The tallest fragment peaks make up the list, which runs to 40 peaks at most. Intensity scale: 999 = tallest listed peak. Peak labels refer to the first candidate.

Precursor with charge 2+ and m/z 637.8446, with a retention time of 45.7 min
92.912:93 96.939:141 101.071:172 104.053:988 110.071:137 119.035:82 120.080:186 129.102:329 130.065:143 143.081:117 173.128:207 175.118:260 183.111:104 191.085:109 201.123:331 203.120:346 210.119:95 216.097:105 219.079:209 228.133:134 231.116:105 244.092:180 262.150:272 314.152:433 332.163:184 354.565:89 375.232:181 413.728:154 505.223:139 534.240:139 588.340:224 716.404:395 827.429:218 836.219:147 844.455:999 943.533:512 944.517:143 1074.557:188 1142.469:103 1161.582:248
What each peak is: 101.07 [immonium Q], 104.05 [immonium M], 173.13 [a2], 175.12 [y1], 183.11 [b2-H2O], 191.09 [int(SM-CO)], 201.12 [b2], 203.12 [int(MV-CO)], 219.08 [int(SM)], 228.13 [int(VQ)], 231.12 [int(MV)], 262.15 [y2], 314.15 [b3-H2O], 332.16 [b3], 375.23 [y3], 413.73 [y7-H2O(2+)], 588.34 [y5], 716.40 [y6], 827.43 [y7-NH3], 844.46 [y7], 943.53 [y8], 1074.56 [y9], 1161.58 [y10]
Hits:
#1 ISMVQQNVLSR: 99%
Mods: none
Formula: C53H95N17O17S
Share of listed intensity explained: 75%
Bonds covered: 9 of 10
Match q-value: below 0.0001
Protein: non-specific protein-tyrosine kinase (NITMOv2_3413, A0A0K2GFR4)
Residues the ladder does not order: N7-V8

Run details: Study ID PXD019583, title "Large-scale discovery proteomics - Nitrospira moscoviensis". The biological source of the sample is Nitrospira moscoviensis. Recorded for this sample: run type: fraction series; strain: M-1; genome: NZ_CP011801.1; material: cells; medium: NOB mineral salts medium with nitrite; setting: membrane bioreactor, steady state; extract: soluble protein fraction, high pH reversed-phase fractionated; fraction: high pH fraction 6. The proteins had been digested by trypsin. Spectra were acquired on Q Exactive.